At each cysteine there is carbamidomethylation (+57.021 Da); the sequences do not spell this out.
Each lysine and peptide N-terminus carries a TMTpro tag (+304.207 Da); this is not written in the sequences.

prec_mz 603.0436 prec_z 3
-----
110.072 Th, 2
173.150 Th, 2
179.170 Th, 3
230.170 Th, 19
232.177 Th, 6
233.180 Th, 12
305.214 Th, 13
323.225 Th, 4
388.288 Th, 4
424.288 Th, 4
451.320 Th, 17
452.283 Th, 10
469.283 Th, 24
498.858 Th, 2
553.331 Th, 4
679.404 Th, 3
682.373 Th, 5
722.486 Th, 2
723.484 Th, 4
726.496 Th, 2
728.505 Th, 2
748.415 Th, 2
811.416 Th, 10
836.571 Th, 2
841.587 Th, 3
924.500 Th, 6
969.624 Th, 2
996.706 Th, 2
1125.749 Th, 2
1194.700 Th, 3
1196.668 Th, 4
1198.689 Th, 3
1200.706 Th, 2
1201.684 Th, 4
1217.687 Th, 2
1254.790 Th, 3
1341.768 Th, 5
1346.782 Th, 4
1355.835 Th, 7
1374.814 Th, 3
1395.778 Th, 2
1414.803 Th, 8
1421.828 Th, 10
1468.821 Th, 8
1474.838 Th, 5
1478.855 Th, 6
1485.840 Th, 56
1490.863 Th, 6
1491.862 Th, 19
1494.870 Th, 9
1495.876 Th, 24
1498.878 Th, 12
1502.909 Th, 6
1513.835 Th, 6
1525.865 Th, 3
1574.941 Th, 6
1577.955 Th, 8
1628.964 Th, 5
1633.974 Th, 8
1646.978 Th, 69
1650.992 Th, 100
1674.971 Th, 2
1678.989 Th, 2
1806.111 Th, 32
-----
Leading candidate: FTEELKK - 90%
Formula: C65[13C]21H142N12[15N]6O22 | Intensity explained: 14% | Cleavages seen: 6 of 6 | Source protein: Protein tyrosine phosphatase type IVA 2 (PTP4A2, A0A9F2R5Z5) | Species: Python bivittatus
Fragment ions:
  451.320 y1
  996.706 y3
  498.858 y3^2
  1125.749 y4
  1254.790 y5
  1355.835 y6
  452.283 b1
  553.331 b2
  682.373 b3
  811.416 b4
  924.500 b5
  424.288 a1
  305.214 intact tag

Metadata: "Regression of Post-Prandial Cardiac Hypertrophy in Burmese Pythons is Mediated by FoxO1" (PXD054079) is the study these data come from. The origin of the sample is Python bivittatus. Conditions of this sample: material: heart ventricle tissue; mixed: pooled feeding timepoints (TMT multiplex). The proteins underwent trypsin digestion. Acquired on Q Exactive HF-X. Fragments with a clear isotope pattern were recalculated as singly charged ions.